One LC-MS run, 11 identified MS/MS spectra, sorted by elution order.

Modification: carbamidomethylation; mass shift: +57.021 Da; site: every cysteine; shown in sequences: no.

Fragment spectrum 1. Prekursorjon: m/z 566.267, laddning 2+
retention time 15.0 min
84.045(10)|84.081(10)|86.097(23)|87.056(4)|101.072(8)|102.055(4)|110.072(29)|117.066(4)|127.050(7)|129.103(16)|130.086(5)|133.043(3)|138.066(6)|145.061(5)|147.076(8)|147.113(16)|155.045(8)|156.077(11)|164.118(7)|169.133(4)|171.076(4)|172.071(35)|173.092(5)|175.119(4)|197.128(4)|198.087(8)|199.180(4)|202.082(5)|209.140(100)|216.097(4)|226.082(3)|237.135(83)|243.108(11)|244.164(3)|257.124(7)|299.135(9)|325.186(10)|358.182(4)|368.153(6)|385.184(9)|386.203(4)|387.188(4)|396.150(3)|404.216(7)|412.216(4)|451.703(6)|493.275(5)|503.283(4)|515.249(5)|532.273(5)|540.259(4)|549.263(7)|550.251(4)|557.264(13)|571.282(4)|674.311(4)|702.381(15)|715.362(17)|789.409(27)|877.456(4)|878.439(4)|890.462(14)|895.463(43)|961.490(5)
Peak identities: imm L/I (86.10), y6 (715.36), y1-H2O (129.10), y1 (147.11), precursor-H2O++ (557.26), imm K-NH3 (84.08), imm E-H2O (84.05), a1 (101.07), b2-H2O (198.09), y1-NH3 (130.09), y6++ (358.18), b2 (216.10), imm E (102.06), imm N (87.06), y4 (503.28)
Best candidate: QSSNPDENLK
Assignment confidence: 90%
Matched intensity: 20%
Stretches of unproven order: Q1-S2, S3-N4, P5-D6, E7-L9
Probable co-eluting peptide: GNATSGLQQEK [z=2] - b2 (172.07), b3 (243.11), y3 (404.22), y4 (532.27), y6 (702.38), y7 (789.41), y8 (890.46), y9 (961.49)

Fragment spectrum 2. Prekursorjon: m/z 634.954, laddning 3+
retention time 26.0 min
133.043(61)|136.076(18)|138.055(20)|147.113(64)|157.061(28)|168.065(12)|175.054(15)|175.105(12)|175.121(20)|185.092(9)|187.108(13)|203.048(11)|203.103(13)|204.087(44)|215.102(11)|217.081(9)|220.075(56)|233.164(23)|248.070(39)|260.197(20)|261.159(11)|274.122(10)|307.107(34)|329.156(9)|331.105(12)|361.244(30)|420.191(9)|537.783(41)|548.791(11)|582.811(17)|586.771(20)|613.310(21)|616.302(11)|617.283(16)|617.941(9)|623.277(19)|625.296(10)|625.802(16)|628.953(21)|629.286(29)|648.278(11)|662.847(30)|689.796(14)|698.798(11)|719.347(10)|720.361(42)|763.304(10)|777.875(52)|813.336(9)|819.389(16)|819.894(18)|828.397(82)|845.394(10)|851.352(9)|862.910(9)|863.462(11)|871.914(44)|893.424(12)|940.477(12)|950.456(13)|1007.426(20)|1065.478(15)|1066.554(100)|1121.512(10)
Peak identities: y14++ (828.40), y1 (147.11), a1 (133.04), a2 (220.08), y13++ (777.88), y15++ (871.91), y12++ (720.36), b2 (248.07), y3 (361.24), y11++ (662.85), precursor-H2O+++ isotope (629.29), y10++ (613.31), precursor-H2O+++ (628.95), y2 (260.20), y14-H2O++ isotope (819.89), y14-H2O++ (819.39), internal-DV-CO (187.11), b3-H2O (331.11), y8 (940.48), y9++ (548.79), internal-DV (215.10), b13-NH3++ (763.30), internal-TD (217.08), b14-H2O++ (813.34), y15-H2O++ (862.91)
Best candidate: CSTDDVERPEHTDTIK
Assignment confidence: 99%
Matched intensity: 51%
Stretches of unproven order: P9-D13

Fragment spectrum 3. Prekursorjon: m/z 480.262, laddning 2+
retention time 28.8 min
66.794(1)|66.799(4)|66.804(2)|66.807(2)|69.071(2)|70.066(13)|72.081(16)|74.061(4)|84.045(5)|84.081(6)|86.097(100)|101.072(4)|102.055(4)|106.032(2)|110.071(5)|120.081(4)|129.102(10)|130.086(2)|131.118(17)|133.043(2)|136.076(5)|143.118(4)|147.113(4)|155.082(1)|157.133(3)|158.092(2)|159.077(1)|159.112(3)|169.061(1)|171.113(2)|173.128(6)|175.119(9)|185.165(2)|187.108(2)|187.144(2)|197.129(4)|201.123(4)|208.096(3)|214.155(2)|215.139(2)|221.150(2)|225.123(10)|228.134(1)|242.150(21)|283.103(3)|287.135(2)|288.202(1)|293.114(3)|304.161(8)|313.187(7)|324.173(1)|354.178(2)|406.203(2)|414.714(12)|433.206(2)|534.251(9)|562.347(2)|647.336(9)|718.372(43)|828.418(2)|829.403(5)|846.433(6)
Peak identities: imm L/I (86.10), y6 (718.37), b2 (242.15), y7-H2O++ (414.71), b2-NH3 (225.12), y5 (647.34), y4 (534.25), y1 (175.12), y2 (304.16), b3 (313.19), y7 (846.43), y7-NH3 (829.40), imm E-H2O (84.05), imm Q (101.07), imm E (102.06), imm T (74.06), internal-LT-H2O (197.13), y3 (433.21), internal-LT (215.14), a2 (214.16), y1-NH3 (158.09), internal-LT-CO (187.14), y2-NH3 (287.14), y7-H2O (828.42), y5++ (324.17)
Best candidate: IQALTEER
Assignment confidence: 99%
Matched intensity: 65%
Stretches of unproven order: none

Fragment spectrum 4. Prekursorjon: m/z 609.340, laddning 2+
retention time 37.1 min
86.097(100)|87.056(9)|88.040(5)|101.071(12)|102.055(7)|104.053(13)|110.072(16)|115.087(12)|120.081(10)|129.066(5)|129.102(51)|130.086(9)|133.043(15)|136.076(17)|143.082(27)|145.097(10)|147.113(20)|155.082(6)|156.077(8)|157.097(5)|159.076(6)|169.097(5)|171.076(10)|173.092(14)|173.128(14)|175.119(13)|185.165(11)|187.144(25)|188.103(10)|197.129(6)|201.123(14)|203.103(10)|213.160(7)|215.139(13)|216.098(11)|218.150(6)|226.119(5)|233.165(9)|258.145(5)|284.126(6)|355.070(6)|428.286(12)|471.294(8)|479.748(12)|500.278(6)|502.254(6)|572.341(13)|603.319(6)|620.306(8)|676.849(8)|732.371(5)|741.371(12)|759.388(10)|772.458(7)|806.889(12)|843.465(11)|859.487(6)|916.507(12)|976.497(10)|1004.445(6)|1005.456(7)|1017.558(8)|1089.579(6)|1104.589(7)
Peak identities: imm L/I (86.10), y1-H2O (129.10), y1 (147.11), y10-H2O++ (479.75), y9-H2O (843.47), internal-GSA (216.10), y10 (976.50), y1-NH3 (130.09), imm E (102.06), y6-H2O (500.28), y11 (1089.58), y3-NH3 (258.15), imm D (88.04)
Best candidate: KLDIETVGSAGK
Assignment confidence: 90%
Matched intensity: 33%
Stretches of unproven order: D3-G11

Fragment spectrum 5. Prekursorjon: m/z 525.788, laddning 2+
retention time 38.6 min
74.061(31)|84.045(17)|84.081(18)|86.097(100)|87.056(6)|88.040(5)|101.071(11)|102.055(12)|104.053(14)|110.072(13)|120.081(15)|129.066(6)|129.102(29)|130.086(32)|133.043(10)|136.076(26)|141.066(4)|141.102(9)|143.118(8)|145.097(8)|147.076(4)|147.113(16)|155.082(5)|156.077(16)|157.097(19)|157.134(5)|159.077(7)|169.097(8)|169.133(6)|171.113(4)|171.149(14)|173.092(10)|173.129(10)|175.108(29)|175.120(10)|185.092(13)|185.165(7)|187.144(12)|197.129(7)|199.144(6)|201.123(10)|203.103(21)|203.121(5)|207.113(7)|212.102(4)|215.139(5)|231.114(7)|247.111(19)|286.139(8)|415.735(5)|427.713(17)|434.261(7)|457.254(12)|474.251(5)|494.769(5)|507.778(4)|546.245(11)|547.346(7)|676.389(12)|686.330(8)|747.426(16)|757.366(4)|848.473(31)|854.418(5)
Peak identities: imm L/I (86.10), y1-NH3 (130.09), a1 (74.06), y8 (848.47), a2 (175.11), y1-H2O (129.10), b2 (203.10), imm K-NH3 (84.08), imm E-H2O (84.05), y1 (147.11), y7 (747.43), b2-H2O (185.09), y6 (676.39), imm E (102.06), internal-LS-CO (173.13), internal-LS (201.12), internal-TA (173.09), internal-TA-CO (145.10), b7-H2O (686.33), b3-H2O (286.14), y5 (547.35), y4 (434.26), y8-H2O++ (415.74), internal-TA-H2O (155.08)
Best candidate: TTTAELSSLK
Assignment confidence: 99%
Matched intensity: 56%
Stretches of unproven order: S7-L9

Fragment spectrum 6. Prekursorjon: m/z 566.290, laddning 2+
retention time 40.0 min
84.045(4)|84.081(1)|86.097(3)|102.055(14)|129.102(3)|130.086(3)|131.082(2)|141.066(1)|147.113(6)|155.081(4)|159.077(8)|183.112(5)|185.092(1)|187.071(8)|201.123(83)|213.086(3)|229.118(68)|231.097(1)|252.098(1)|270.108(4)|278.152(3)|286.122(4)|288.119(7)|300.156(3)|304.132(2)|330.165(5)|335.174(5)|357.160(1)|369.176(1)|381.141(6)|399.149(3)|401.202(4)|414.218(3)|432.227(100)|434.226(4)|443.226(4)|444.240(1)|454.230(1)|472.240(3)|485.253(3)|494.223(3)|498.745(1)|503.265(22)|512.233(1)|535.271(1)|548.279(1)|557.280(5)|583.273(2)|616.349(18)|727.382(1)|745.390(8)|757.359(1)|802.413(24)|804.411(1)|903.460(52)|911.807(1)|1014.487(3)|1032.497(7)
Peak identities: y4 (432.23), a2 (201.12), b2 (229.12), y9 (903.46), y8 (802.41), y5 (503.27), y6 (616.35), imm E (102.06), internal-GE (187.07), internal-TG (159.08), y7 (745.39), internal-ETG (288.12), y10 (1032.50), y1 (147.11), y3 (335.17), precursor-H2O++ (557.28), b3 (330.17), y9-H2O++ (443.23), imm E-H2O (84.05), internal-ETG-H2O (270.11), internal-TGEL (401.20), internal-PG (155.08), internal-PGM (286.12), y10-H2O (1014.49), internal-GEL (300.16), internal-ET-H2O (213.09), y1-H2O (129.10), y2 (278.15), y4-H2O (414.22), imm L/I (86.10), y1-NH3 (130.09), internal-TG-CO (131.08), internal-ET (231.10), internal-TG-H2O (141.07), internal-APGM (357.16), y7-H2O (727.38), b4-H2O (369.18), imm K-NH3 (84.08)
Best candidate: VETGELAPGMK
Assignment confidence: 99%
Matched intensity: 92%
Stretches of unproven order: none

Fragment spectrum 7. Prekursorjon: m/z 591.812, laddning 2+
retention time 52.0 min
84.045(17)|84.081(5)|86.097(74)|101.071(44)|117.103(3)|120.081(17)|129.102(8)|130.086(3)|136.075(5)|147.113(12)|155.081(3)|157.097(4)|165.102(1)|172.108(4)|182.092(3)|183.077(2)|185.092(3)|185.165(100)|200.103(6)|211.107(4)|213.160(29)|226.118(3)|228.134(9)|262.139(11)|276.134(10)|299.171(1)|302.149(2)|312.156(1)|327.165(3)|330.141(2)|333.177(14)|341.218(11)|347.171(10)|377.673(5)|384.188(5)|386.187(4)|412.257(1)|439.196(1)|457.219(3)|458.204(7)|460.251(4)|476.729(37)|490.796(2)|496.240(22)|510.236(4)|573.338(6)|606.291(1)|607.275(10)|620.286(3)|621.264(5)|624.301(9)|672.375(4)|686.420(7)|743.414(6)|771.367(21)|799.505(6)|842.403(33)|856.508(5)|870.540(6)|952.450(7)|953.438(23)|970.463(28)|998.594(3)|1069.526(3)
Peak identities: a2 (185.17), imm L/I (86.10), imm Q (101.07), y8-H2O++ (476.73), y7 (842.40), b2 (213.16), y8 (970.46), y8-NH3 (953.44), y4 (496.24), y6 (771.37), imm Q-NH3 (84.05), imm F (120.08), y3 (333.18), y1 (147.11), b3 (341.22), y2 (262.14), internal-QAF (347.17), internal-FQ (276.13), y5-NH3 (607.28), y5 (624.30), internal-VQ (228.13), y1-H2O (129.10), y8-H2O (952.45), internal-QA (200.10), imm K-NH3 (84.08), imm Y (136.08), y6-NH3++ (377.67), internal-QA-CO (172.11), y6++ (386.19), internal-AFQY (510.24), y1-NH3 (130.09), y9 (1069.53), y5-H2O (606.29), internal-VQA (299.17), b4 (412.26), internal-FQY (439.20)
Best candidate: LVQAFQYADK
Assignment confidence: 99%
Matched intensity: 85%
Stretches of unproven order: none
Probable co-eluting peptide: SPQAIILSPTR [z=2] - b2 (185.09), b4 (384.19), y4 (460.25), y5 (573.34), y6 (686.42), y7 (799.51), y8 (870.54), y9 (998.59)

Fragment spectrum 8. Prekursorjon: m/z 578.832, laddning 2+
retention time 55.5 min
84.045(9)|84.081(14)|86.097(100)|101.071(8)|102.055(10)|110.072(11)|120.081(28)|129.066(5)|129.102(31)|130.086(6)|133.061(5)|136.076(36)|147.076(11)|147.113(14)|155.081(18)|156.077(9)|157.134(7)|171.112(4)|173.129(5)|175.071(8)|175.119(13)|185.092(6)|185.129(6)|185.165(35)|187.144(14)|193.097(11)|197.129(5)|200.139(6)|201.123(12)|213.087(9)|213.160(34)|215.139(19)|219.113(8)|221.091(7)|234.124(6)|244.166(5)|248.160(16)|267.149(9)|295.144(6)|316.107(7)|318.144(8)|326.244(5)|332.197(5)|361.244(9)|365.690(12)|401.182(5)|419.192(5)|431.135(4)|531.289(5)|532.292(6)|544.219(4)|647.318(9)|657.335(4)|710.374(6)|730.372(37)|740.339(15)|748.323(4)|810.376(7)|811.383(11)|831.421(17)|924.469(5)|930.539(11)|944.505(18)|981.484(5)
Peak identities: imm L/I (86.10), y6 (730.37), a2 (185.17), b2 (213.16), y8 (944.51), y7 (831.42), y1 (175.12), y6++ (365.69), imm E (102.06), imm E-H2O (84.05), b3 (326.24)
Best candidate: VLLTPEESIR
Assignment confidence: 90%
Matched intensity: 37%
Stretches of unproven order: V1-L2, P5-I9

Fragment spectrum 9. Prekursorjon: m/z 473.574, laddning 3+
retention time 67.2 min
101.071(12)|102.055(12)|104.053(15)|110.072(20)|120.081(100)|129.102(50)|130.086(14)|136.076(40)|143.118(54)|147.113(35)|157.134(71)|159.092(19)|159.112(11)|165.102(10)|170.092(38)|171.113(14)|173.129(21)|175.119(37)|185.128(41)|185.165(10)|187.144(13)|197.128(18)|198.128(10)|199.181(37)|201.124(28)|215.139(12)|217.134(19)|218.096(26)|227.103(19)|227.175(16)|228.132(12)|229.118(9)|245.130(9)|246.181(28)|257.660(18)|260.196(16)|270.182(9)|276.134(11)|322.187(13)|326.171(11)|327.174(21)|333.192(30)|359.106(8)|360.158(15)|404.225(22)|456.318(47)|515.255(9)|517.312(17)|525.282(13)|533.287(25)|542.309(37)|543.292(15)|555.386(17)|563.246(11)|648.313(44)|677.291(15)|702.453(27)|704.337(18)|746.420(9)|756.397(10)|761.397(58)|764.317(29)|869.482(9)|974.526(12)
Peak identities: y1-H2O (129.10), b4 (542.31), y1 (147.11), y2 (333.19), y6 (764.32), imm W (159.09), y5 (677.29), y1-NH3 (130.09), b4-NH3 (525.28), y4 (563.25)
Best candidate: KNWLLSNDDWK
Assignment confidence: 90%
Matched intensity: 17%
Stretches of unproven order: K1-L4

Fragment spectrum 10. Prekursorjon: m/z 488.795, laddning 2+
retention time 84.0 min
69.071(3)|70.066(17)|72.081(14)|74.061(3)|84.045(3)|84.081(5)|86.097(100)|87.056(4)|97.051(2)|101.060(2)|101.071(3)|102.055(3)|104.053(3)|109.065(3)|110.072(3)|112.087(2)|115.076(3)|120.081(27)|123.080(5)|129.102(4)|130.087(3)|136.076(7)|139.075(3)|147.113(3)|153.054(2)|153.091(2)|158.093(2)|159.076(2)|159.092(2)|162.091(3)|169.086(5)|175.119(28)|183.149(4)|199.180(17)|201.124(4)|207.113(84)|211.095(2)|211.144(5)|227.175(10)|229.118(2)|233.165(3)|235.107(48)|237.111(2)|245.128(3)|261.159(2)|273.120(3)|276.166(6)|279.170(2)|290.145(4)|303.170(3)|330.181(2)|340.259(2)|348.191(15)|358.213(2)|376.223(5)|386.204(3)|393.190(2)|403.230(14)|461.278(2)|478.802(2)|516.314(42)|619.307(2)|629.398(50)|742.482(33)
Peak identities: imm L/I (86.10), a2 (207.11), y5 (629.40), b2 (235.11), y4 (516.31), y6 (742.48), y1 (175.12), imm F (120.08), internal-II-CO (199.18), b3 (348.19), y3 (403.23), internal-II (227.18), internal-LD-CO (201.12), y2 (290.15), internal-FI-CO (233.17), y3-NH3 (386.20), y2-NH3 (273.12), y1-NH3 (158.09), internal-FI (261.16), imm R-NH3 (112.09), internal-LD (229.12), internal-IIL (340.26), b3-H2O (330.18), b4 (461.28)
Best candidate: SFIILLDR
Assignment confidence: 99%
Matched intensity: 77%
Stretches of unproven order: S1-F2

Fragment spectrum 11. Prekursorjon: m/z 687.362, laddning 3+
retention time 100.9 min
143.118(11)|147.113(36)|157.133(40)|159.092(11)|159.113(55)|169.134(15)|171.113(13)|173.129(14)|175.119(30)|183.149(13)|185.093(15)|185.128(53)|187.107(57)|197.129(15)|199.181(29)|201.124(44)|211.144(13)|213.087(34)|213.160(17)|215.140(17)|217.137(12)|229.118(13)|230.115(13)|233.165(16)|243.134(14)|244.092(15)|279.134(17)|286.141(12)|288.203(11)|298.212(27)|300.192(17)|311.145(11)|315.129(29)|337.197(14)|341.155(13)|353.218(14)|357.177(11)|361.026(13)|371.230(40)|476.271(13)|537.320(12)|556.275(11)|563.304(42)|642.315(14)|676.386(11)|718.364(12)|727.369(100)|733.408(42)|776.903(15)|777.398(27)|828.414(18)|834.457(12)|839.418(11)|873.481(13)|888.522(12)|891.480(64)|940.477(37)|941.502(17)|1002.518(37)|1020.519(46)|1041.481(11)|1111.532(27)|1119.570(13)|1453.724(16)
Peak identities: y9 (891.48), b2 (187.11), a2 (159.11), y10 (1020.52), y7 (733.41), y5 (563.30), b4 (371.23), y10-H2O (1002.52), y1 (147.11), b9 (828.41), b10 (941.50), b3 (300.19), internal-DAG (244.09), b4-H2O (353.22), y4 (476.27), y8 (834.46), internal-AVD (286.14), internal-AVDA (357.18), y6 (676.39)
Best candidate: SVLAVDAGDLVEGTGLSDLTK
Assignment confidence: 99%
Matched intensity: 38%
Stretches of unproven order: S1-V2, V5-D9, D18-T20

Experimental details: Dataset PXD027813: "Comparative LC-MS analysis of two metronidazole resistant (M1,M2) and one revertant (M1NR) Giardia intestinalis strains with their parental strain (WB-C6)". Organism(s): Giardia lamblia ATCC 50803. The sample: material: trophozoite cells; medium: TYI-S-33; strain: WB-C6; genotype: parental, metronidazole sensitive. Proteins were proteolysed with trypsin. Fragmentation: HCD; instrument: Q Exactive Plus.